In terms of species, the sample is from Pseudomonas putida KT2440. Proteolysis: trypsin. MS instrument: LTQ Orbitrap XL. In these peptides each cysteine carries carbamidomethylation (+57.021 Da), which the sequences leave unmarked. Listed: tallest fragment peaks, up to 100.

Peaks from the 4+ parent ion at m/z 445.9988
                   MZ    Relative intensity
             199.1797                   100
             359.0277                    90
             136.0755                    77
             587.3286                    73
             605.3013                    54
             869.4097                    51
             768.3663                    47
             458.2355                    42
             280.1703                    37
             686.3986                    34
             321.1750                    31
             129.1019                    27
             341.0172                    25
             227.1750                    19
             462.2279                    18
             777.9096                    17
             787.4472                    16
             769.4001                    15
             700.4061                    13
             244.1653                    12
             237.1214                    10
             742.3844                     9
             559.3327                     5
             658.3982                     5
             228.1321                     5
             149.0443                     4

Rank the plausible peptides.
1) LLAVRPYVTYFHSSK [almost certain]

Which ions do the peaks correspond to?
mz,ion
199.1797,a2
136.0755,Y immonium
605.3013,y5
869.4097,y7
768.3663,y6
458.2355,y4
321.1750,y3
129.1019,y1-H2O
227.1750,b2
777.9096,y13++
769.4001,y13-NH3++
742.3844,y12++

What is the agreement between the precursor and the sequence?
Taking 445.9991 as the calculated m/z, the error equals -0.6 ppm.